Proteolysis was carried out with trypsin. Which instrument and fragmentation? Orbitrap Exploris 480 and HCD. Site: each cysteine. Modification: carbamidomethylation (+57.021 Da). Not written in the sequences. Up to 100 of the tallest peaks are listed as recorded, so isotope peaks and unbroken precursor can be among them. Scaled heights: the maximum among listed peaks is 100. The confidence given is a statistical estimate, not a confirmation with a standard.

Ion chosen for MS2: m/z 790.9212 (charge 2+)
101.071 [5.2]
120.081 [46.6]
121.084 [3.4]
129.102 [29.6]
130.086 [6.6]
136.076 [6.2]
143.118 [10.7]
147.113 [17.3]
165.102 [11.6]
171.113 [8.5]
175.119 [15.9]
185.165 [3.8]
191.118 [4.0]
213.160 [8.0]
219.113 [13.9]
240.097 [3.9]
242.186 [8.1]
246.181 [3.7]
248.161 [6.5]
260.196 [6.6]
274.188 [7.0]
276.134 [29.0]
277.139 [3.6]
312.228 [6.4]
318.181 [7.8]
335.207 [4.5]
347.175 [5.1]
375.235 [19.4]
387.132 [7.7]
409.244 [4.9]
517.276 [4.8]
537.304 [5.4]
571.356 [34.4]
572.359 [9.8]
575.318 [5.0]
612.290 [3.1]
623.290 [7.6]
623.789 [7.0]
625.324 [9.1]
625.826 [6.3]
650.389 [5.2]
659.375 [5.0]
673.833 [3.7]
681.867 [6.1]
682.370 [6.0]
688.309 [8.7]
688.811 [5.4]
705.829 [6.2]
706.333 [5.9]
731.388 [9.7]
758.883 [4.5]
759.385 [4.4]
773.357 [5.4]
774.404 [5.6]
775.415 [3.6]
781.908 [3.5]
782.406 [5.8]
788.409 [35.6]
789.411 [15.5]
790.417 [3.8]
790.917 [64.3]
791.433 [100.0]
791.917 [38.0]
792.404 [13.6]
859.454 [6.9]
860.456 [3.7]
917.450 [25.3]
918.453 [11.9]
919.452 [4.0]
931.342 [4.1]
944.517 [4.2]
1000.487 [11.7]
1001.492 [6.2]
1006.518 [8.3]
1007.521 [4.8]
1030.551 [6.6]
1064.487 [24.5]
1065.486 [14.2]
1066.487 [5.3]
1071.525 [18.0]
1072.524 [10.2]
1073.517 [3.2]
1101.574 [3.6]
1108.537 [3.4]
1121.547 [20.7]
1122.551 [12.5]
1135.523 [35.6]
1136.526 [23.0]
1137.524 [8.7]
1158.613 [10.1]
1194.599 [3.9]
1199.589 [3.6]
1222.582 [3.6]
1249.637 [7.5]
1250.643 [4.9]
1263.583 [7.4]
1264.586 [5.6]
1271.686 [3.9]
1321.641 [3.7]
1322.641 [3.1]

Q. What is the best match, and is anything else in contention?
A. FALKDFAEGENVIK 99%

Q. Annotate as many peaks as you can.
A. 120.081 = imm. F | 121.084 = imm. F isotope | 129.102 = y1-H2O | 130.086 = y1-NH3 | 147.113 = y1 | 191.118 = a2 | 219.113 = b2 | 242.186 = y2-H2O | 260.196 = y2 | 575.318 = b5 | 625.324 = y11^2 | 625.826 = y11^2 isotope | 659.375 = y6 | 681.867 = y12^2 | 682.370 = y12^2 isotope | 781.908 = p-H2O^2 | 782.406 = p-NH3^2 | 788.409 = y7 | 789.411 = y7 isotope | 790.417 = y7 2nd isotope | 790.917 = p^2 | 859.454 = y8 | 860.456 = y8 isotope | 1006.518 = y9 | 1007.521 = y9 isotope | 1108.537 = b10 | 1121.547 = y10 | 1122.551 = y10 isotope | 1222.582 = b11 | 1249.637 = y11 | 1250.643 = y11 isotope | 1321.641 = b12 | 1322.641 = b12 isotope
Probably co-isolated: GIFQAM[Oxidation]EGCPVTVR (2+, m/z 790.88): 171.113 = b2 | 175.119 = y1 | 274.188 = y2 | 318.181 = b3 | 375.235 = y3 | 517.276 = b5 | 571.356 = y5 | 731.388 = y6 | 917.450 = y8 | 1064.487 = y9 | 1135.523 = y10 | 1263.583 = y11